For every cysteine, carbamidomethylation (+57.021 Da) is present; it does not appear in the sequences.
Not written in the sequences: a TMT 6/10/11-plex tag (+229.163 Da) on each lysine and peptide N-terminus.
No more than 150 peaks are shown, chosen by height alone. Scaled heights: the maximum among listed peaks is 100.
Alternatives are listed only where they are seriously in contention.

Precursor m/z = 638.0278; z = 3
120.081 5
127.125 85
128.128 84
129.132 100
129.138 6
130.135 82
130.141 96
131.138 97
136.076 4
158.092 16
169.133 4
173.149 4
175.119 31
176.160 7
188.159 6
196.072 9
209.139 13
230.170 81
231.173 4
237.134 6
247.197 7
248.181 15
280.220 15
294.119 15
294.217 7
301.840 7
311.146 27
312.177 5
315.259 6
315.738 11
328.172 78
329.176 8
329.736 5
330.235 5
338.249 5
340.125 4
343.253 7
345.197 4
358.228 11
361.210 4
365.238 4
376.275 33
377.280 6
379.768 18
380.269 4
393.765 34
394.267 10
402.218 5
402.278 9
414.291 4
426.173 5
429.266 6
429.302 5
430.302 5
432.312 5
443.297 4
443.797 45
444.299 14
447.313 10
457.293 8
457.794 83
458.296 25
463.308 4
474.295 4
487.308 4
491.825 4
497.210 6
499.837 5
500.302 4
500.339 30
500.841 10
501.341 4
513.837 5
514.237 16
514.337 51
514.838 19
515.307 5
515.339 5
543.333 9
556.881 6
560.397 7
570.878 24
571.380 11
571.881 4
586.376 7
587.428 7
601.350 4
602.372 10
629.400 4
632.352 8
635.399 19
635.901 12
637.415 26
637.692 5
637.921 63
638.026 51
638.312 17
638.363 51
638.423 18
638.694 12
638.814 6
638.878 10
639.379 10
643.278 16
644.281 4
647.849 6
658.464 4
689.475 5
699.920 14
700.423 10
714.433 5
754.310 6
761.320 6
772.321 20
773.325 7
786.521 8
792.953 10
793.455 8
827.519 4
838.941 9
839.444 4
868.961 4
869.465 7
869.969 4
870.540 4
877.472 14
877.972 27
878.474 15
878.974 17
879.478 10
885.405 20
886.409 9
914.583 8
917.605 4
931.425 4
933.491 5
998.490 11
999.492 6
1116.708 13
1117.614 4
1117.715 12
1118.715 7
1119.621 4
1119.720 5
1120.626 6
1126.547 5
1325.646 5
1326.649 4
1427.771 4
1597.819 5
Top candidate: KAQQLIEEADH(ox)R (confidence 90%)
Precursor error: +1.9 ppm
Bond coverage: 10 of 11
Protein match: Paramyosin (A0A286QYA2)
Residues: 821-832
Observed mass: 1911.062 Da
Ions assigned:
175.12	y1
328.17	y2
514.24	y4
643.28	y5
772.32	y6
885.41	y7
998.49	y8
1126.55	y9
1325.65	y11
587.43	b1
294.22	b1 2+
658.46	b2
329.74	b2 2+
786.52	b3
393.77	b3 2+
914.58	b4
457.79	b4 2+
514.34	b5 2+
570.88	b6 2+
635.40	b7 2+
699.92	b8 2+
792.95	b10 2+
158.09	y1-NH3
311.15	y2-NH3
426.17	y3-NH3
497.21	y4-NH3
754.31	y6-H2O
632.35	prec-NH3 3+
638.03	prec 3+
340.13	int ADH(ox)
230.17	cleaved tag
127.13	tag reporter
128.13	tag reporter
129.13	tag reporter
129.14	tag reporter
130.14	tag reporter
130.14	tag reporter
131.14	tag reporter
231.17	cleaved tag 13C
329.18	y2 13C
394.27	b3 2+ 13C
458.30	b4 2+ 13C
514.84	b5 2+ 13C
515.34	b5 2+ 13C2
571.38	b6 2+ 13C
571.88	b6 2+ 13C2
635.90	b7 2+ 13C
638.36	prec 3+ 13C
638.69	prec 3+ 13C2
644.28	y5 13C
700.42	b8 2+ 13C
773.33	y6 13C
793.46	b10 2+ 13C
886.41	y7 13C
999.49	y8 13C
1326.65	y11 13C

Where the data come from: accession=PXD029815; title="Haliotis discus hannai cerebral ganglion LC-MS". The biological source of the sample is Haliotis discus hannai. Sample conditions: run type: fraction series; material: cerebral ganglion; time of day: 00:00 (group D) and 12:00 (group L) mixed in TMT set. Proteolysis was carried out with trypsin. Mass spectrometer: LTQ FT. Fragmentation method: HCD.